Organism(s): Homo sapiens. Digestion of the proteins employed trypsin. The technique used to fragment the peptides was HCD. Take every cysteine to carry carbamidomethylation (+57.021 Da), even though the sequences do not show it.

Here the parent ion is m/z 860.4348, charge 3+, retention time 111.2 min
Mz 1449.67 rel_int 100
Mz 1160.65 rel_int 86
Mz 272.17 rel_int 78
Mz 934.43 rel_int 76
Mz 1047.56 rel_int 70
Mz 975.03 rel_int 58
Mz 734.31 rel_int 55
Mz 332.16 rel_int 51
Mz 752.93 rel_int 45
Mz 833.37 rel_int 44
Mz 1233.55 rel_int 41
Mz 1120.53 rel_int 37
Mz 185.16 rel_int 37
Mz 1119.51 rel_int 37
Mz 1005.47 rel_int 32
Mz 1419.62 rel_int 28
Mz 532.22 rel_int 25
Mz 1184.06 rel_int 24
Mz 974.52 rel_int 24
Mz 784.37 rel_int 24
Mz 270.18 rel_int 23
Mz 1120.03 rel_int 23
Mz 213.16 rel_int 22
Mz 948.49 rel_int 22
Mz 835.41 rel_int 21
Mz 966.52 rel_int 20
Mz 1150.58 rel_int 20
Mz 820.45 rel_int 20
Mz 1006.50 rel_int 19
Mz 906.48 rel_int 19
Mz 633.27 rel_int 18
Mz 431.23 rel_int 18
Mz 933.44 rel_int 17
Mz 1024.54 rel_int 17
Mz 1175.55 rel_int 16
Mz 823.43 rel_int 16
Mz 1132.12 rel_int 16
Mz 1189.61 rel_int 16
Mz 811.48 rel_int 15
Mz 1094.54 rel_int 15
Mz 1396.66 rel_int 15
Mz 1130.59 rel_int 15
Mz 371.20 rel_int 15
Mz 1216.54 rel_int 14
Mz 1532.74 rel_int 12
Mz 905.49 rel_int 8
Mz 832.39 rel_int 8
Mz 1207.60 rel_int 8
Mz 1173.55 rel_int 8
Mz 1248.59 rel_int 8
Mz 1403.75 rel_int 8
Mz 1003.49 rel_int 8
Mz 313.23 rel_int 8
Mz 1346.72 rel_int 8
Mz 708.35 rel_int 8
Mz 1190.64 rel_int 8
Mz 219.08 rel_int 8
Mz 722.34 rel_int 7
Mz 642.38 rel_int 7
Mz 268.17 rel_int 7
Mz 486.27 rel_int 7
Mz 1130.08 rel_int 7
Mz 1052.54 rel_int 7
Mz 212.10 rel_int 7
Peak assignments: 371.20 y3+ +HSK, 832.39 y7+, 933.44 y8+ +T, 1119.51 y10+ +N[+0.9840]A, 1233.55 y11+ +N, 1419.62 y12+ +W, 1532.74 y13+ +L, 1120.03 y19++, 1184.06 y21++ +GA, 213.16 b2+ +IV, 270.18 b3+ +G, 1047.56 b10+, 1160.65 b11+ +L, 1346.72 b12+ +W, 1216.54 y11-NH3+, 1175.55 y21-NH3++, 185.16 a2+, 1120.53 y19++ M+1
Interpretation: IVGAPMHDLLLWNN[+0.9840]ATVTTCHSK (confidence 0.95)
Molecular formula: C113H179N31O34S2
Calculated monoisotopic mass: 2578.2672 Da
Error: +5.9 ppm
Share of listed intensity explained: 33%
Bond coverage: 10 of 22
Taxon: Homo sapiens
Observed mass: 2578.283 Da